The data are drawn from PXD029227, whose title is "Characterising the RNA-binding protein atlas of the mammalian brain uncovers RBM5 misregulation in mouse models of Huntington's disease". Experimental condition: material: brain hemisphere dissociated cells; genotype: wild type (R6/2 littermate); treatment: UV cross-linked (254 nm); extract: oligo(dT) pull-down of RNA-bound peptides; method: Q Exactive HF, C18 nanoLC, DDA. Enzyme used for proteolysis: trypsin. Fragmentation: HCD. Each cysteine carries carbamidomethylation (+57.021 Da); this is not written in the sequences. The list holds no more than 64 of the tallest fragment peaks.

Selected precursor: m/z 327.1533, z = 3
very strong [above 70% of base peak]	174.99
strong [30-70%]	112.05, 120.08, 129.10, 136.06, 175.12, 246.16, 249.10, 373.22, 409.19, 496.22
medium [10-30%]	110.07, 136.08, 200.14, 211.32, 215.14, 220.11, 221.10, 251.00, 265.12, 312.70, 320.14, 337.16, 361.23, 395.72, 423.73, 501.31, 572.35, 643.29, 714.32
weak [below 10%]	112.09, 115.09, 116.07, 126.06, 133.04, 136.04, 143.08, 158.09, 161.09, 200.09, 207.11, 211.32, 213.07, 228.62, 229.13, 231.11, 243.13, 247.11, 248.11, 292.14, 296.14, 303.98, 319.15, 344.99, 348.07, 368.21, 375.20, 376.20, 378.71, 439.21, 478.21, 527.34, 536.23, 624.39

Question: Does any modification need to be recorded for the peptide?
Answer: Yes, the peptide is modified: dioxidation on M6.

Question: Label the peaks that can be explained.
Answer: y1 +R at 175.12, y2 +A at 246.16, y3 +M[+31.9898] at 409.19, y4 +S at 496.22, y5 +F at 643.29, y6 +A at 714.32, b3 +QHA at 337.16, y1-NH3 at 158.09, y2-NH3 at 229.13, y4-H2O at 478.21, b2-H2O at 248.11, b2-NH3 at 249.10, b3-H2O at 319.15, b3-NH3 at 320.14, imm. H at 110.07, imm. R-NH3 at 112.09, imm. F at 120.08

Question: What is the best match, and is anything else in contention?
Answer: QHAFSM[+31.9898]AR, 90%

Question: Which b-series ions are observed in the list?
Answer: b3.